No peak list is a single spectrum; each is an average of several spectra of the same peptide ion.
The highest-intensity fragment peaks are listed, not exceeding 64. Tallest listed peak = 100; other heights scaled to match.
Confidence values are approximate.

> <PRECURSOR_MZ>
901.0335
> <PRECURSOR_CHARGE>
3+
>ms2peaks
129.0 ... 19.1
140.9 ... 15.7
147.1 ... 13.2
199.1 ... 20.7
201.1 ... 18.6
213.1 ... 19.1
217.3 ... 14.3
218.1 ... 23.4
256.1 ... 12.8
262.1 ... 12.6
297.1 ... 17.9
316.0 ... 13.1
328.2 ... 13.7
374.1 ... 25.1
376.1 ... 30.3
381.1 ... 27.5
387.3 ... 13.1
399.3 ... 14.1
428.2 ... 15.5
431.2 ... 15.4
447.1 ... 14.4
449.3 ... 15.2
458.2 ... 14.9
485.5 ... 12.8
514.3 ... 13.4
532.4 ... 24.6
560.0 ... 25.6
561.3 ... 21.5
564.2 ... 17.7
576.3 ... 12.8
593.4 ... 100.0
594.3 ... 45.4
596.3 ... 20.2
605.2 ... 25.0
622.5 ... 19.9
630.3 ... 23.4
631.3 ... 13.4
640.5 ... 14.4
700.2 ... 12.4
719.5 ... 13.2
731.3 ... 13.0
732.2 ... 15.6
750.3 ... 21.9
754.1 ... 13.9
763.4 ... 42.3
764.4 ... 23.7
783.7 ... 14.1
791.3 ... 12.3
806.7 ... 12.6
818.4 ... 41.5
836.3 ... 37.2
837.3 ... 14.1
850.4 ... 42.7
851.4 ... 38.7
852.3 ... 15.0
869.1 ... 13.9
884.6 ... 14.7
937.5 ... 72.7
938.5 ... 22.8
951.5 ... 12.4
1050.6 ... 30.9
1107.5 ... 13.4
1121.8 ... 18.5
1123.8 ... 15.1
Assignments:
147.1	y1
218.1	y2
381.1	y3
593.4	y5
763.4	y7
850.4	y8
937.5	y9
1050.6	y10
884.6	y17 2+
201.1	y2-NH3
576.3	y5-NH3
836.3	b9-H3PO4 or y16 2+
594.3	y5 13C
764.4	y7 13C
938.5	y9 13C
Best candidate: SGSM[+15.9949]DGDTS[+79.9663]PFEGESALSSGLPDYAK
Probability correct: 0.35
Runners-up: SGSM[+15.9949]DGDTSPFEGES[+79.9663]ALSSGLPDYAK [0.25]; SGS[+79.9663]M[+15.9949]DGDTSPFEGESALSSGLPDYAK [0.15]; S[+79.9663]GSM[+15.9949]DGDTSPFEGESALSSGLPDYAK [0.10]
The peaks do not settle the modification site.

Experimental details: Source species: Zea mays. Fragmentation: HCD. Fragments were measured at unit resolution, so match them within 0.5 m/z.